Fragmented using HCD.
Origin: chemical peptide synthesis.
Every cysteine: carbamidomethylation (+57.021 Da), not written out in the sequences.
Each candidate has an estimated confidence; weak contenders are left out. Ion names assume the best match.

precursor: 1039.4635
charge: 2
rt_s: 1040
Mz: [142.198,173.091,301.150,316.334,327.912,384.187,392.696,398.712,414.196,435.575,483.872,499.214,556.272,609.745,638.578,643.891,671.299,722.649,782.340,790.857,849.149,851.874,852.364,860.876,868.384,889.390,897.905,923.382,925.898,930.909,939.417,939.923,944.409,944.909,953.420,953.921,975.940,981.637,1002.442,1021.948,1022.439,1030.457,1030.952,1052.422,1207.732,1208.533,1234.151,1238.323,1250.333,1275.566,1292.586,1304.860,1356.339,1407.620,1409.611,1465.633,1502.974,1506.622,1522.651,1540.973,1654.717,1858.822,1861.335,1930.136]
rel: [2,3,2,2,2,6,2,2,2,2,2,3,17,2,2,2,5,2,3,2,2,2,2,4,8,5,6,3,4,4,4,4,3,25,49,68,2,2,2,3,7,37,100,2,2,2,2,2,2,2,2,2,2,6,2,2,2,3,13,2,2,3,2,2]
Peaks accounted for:
y2 173.091
y3 301.150
int(PTGQ) 384.187
b4 414.196
y6 556.272
y7 671.299
b15-H2O²⁺ 851.874
b15-NH3²⁺ 852.364
b15²⁺ 860.876
y16²⁺ 868.384
b16²⁺ 889.390
y9 923.382
y17²⁺ 925.898
b17-H2O²⁺ 944.409
b17-NH3²⁺ 944.909
b17²⁺ 953.420
b17²⁺ isotope 953.921
p-H2O²⁺ 1030.457
p-NH3²⁺ 1030.952
y10 1052.422
y11 1208.533
b11-NH3 1275.566
b11 1292.586
b12 1407.620
y13 1465.633
b13 1522.651
Sequence: QVDAQAQEREHDDPTGQPG
Match confidence: secure
PTMs: none
Elemental formula: C83H128N28O35
Mass error: +1.3 ppm
Matched intensity: 81%